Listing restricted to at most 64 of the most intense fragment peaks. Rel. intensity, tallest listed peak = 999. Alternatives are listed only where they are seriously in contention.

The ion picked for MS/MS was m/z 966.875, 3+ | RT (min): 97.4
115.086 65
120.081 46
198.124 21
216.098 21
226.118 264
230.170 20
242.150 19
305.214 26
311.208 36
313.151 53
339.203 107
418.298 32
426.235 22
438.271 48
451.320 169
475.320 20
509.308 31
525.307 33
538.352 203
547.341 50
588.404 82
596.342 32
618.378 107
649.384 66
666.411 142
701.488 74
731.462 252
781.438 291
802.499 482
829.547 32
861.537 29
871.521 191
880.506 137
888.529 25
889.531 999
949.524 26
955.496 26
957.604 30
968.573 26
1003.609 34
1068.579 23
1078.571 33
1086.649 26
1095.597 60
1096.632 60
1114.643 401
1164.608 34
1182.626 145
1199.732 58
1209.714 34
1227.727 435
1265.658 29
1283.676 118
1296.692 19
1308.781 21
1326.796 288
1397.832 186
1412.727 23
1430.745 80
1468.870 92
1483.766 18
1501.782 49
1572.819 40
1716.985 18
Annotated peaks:
ion	m/z
y1	451.320
y2	538.352
y3	666.411
y4	781.438
y5	880.506
y7	1095.597
y8	1182.626
y9	1283.676
y10	1430.745
y11	1501.782
y12	1572.819
b1	418.298
b2	547.341
b3	618.378
b4	731.462
b5	802.499
b6	889.531
b8	1114.643
b9	1227.727
b10	1326.796
b11	1397.832
b12	1468.870
b14	1716.985
y3-NH3	649.384
y6-H2O	949.524
y7-NH3	1078.571
y8-H2O	1164.608
y9-H2O	1265.658
y10-H2O	1412.727
y11-H2O	1483.766
b6-H2O	871.521
b7-H2O	968.573
b8-H2O	1096.632
b9-H2O	1209.714
b10-H2O	1308.781
a6	861.537
a8	1086.649
a9	1199.732
int(PQ-CO)	198.124
int(SQ)	216.098
int(PQ)	226.118
int(QI)	242.150
int(SPQ)	313.151
int(PQI)	339.203
int(SPQI)	426.235
int(PQIV)	438.271
int(PQIVA)	509.308
imm F	120.081
tag ion	305.214
Putative peptide: [TMTpro]-LEALASPQIVAAFTSQSVDQSK[TMTpro]
Conf.: 99%
Modified residues: a TMTpro tag on the N-terminus and a TMTpro tag on K22
Chemical formula: C116[13C]14H214N28[15N]4O41
Monoisotopic mass: 2897.5995 Da
Cleavages seen: 19 of 21
Source protein: Conserved oligomeric Golgi complex subunit 7 (Cog7, Q3T1G7)
Position in protein: 184-205
Organism: Rattus norvegicus
Neutral mass: 2897.603 Da
Residues whose order the peaks leave open: P7-Q8, Q16-S17

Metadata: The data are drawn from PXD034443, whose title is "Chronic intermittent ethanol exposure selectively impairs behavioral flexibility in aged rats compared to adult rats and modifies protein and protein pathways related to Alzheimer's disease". The sample derives from Rattus norvegicus. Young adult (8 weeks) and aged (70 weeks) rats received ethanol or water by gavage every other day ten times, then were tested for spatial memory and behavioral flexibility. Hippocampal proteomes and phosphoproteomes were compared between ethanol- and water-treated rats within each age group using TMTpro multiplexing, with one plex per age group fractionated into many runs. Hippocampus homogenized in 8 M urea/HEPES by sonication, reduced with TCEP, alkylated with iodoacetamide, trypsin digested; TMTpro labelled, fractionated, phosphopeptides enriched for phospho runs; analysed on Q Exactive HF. Recorded for this sample: material: hippocampus; time: aged (70 weeks old at start); tmt mix: ethanol gavage and water gavage rats; fraction: 14. Cleavage enzyme: trypsin. The instrument used was Q Exactive HF.